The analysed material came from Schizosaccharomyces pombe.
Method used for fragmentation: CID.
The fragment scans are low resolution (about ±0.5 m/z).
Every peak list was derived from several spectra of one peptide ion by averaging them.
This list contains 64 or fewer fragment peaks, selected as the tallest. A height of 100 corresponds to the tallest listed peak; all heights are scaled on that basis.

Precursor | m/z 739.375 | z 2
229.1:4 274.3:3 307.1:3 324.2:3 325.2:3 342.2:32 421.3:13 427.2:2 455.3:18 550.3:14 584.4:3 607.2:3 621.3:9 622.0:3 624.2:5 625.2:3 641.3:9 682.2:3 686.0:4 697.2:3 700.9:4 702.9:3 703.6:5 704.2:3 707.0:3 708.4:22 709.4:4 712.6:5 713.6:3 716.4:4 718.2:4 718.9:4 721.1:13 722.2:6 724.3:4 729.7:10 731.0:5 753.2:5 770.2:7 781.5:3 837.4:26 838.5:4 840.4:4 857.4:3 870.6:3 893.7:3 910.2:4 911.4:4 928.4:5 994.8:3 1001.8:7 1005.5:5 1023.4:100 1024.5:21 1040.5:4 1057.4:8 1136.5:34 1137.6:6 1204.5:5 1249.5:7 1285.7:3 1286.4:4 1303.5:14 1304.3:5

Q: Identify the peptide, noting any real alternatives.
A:
1. NNLIWESAEFVR, very strong, 99%

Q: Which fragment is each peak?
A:
229.1: b2
324.2: b3-18
325.2: b3-17
342.2: b3
421.3: y3
427.2: a4
455.3: b4
550.3: y4
621.3: y5
624.2: b5-17
641.3: b5
708.4: y6
709.4: y6 M+1
770.2: b6
837.4: y7
838.5: y7 M+1
840.4: b7-17
857.4: b7
911.4: b8-17
928.4: b8
1005.5: y8-18
1023.4: y8
1024.5: y8 M+1
1040.5: b9-17
1057.4: b9
1136.5: y9
1137.6: y9 M+1
1204.5: b10
1285.7: b11-18
1303.5: b11
1304.3: b11 M+1

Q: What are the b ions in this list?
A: b2, b3, b4, b5, b6, b7, b8, b9, b10 and b11.

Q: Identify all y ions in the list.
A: y3, y4, y5, y6, y7, y8 and y9.

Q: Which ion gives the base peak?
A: It is y8 at m/z 1023.4: the last 8 residues (WESAEFVR), charge 1+.

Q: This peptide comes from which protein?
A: D-arabinono-1,4-lactone oxidase (alo1, Q9HDX8), residues 215 to 226.